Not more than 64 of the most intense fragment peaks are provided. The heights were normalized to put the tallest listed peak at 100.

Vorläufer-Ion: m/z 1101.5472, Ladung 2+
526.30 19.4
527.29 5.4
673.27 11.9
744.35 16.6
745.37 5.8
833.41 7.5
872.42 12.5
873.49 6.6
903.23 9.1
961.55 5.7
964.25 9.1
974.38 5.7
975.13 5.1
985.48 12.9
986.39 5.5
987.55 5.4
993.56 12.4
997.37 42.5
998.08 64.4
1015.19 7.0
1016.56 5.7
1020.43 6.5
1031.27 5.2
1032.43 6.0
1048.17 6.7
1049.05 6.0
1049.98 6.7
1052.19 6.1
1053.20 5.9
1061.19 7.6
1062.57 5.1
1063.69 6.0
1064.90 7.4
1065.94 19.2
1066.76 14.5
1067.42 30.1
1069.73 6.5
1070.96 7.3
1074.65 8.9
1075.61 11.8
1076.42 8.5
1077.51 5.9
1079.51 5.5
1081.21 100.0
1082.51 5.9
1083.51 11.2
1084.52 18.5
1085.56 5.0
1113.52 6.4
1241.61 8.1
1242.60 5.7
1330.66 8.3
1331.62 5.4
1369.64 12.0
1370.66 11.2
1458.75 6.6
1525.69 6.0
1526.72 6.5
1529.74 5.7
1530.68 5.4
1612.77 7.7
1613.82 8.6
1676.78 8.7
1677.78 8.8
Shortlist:
- [Carbamidomethyl]-FANSLSGVQQQLQAFSTYR - fair, 70%
Observed mass: 2201.080 Da
Marked peaks:
526.30	y4
527.29	y4 M+1
673.27	y5
744.35	y6
745.37	y6 M+1
833.41	b8
872.42	y7
873.49	y7 M+1
961.55	b9
964.25	y17++
985.48	y8
986.39	y8 M+1
1113.52	y9
1241.61	y10
1242.60	y10 M+1
1330.66	b12
1331.62	b12 M+1
1369.64	y11
1370.66	y11 M+1
1458.75	b13
1525.69	y13
1526.72	y13 M+1
1529.74	b14
1530.68	b14 M+1
1612.77	y14
1613.82	y14 M+1
1676.78	b15
1677.78	b15 M+1

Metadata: Digestion protease: trypsin. Frag. method: CID. Fragment tolerance: 0.5 m/z.